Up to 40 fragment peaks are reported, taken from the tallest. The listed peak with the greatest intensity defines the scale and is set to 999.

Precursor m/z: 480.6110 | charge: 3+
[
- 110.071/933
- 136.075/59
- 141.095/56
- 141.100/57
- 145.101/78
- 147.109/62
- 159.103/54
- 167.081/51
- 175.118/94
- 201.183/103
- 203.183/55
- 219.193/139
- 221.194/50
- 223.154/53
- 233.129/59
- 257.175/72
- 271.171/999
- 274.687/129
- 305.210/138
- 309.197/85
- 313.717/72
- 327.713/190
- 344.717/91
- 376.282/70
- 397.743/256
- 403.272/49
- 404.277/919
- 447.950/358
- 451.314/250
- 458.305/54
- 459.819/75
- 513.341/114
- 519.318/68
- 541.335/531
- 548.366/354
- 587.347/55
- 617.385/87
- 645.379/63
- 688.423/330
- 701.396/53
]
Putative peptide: [iTRAQ8plex]-VHLAS[Phospho]PK[iTRAQ8plex]
P(correct): 99%
Modified residues: an iTRAQ 8-plex tag on the N-terminus, phosphorylation on S5 and an iTRAQ 8-plex tag on K7
Elemental formula: C48[13C]14H107N16[15N]2O18P
Theoretical neutral mass: 1438.8159 Da
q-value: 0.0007
Neutral mass: 1438.811 Da
Residues whose order the peaks leave open: A4-S5
Ion assignments:
imm H: 110.071
b2(2+): 271.171
y2(2+): 274.687
intact tag: 305.210
y3-H3PO4(2+): 309.197
b3(2+): 327.713
y4-H3PO4(2+): 344.717
a1: 376.282
b5-H3PO4(2+): 397.743
b1: 404.277
p-H3PO4(3+): 447.950
y1: 451.314
a2: 513.341
b2: 541.335
y2: 548.366
y3-H3PO4: 617.385
y4-H3PO4: 688.423

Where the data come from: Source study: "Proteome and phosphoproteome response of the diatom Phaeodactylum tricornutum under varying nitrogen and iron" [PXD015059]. The biological source of the sample is Phaeodactylum tricornutum. Conditions of this sample: material: cells. Proteolysis was carried out with trypsin. Instrument | LTQ Orbitrap Velos.